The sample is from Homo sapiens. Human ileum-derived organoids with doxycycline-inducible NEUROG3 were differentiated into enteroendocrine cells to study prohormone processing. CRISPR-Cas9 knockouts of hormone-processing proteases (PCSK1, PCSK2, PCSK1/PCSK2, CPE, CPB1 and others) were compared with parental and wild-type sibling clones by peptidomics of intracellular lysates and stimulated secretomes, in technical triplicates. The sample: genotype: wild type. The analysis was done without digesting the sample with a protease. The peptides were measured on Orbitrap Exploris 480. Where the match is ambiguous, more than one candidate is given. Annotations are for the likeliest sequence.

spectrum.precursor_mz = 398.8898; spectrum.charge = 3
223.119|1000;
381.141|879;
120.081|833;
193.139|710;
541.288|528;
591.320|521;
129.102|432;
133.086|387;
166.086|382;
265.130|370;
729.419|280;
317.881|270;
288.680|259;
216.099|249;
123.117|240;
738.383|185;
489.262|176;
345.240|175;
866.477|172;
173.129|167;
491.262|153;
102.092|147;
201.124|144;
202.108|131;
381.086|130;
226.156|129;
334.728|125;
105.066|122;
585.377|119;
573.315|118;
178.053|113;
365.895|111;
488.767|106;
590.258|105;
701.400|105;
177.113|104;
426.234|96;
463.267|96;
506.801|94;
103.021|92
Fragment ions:
120.081,immonium F
166.086,y1+
173.129,a2+
201.124,b2+
426.234,internal-PKAE
488.767,y8-H2O++
489.262,y8-NH3++
491.262,internal-SQKF
541.288,y9++
591.320,y5+
701.400,b6+
738.383,y6+
866.477,y7+
Putative peptide: LSQKFPKAEF (confident)
Modified residues: none; Molecular formula: C57H87N13O15; Monoisotopic mass: 1193.6445 Da; Share of listed intensity explained: 34%; From protein: Albumin (ALB, P02769); Location: 242-251; Protein's organism: Bos taurus; Neutral mass: 1193.648 Da; Order not shown by the fragments: K7-E9